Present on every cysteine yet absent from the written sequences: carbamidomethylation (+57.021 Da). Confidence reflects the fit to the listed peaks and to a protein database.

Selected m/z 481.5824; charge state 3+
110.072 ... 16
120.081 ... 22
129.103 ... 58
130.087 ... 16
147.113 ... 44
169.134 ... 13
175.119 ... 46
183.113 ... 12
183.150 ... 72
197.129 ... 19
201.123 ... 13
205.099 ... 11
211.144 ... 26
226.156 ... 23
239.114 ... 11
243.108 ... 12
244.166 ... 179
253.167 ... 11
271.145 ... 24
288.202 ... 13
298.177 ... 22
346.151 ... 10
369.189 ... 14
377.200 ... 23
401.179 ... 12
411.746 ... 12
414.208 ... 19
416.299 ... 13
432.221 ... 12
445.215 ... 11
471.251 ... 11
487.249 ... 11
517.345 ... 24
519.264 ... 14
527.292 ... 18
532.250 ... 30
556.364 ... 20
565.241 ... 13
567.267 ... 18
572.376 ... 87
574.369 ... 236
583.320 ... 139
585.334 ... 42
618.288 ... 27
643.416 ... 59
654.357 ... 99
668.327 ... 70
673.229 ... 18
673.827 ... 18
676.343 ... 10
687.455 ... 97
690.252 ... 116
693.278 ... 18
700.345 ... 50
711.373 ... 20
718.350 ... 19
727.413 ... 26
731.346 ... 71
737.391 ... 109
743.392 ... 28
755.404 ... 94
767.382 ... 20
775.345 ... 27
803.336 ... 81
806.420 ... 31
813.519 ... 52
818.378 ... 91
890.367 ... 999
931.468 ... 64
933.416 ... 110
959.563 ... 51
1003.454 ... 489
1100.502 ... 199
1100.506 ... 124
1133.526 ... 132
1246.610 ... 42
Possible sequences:
#1 VPISICEERDPK (confidence 90%)
Theoretical neutral mass: 1441.7235 Da | Precursor error: +1.3 ppm | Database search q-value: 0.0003 | Neutral mass: 1441.725 Da
Identified fragments: 129.103 -> y1-18, 130.087 -> y1-17, 147.113 -> y1, 169.134 -> a2, 197.129 -> b2, 226.156 -> y2-18, 244.166 -> y2, 567.267 -> y9^2, 933.416 -> y7, 1133.526 -> y9, 1246.610 -> y10

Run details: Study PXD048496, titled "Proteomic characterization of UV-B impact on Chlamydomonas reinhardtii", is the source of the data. The analysed material came from Chlamydomonas reinhardtii. Conditions of this sample: material: cells, membrane-enriched pellet; treatment: control (UV-B blocked); time: 16 h; medium: High Salt Medium. Proteins were digested with trypsin. Measurements were performed with Q Exactive HF as the instrument.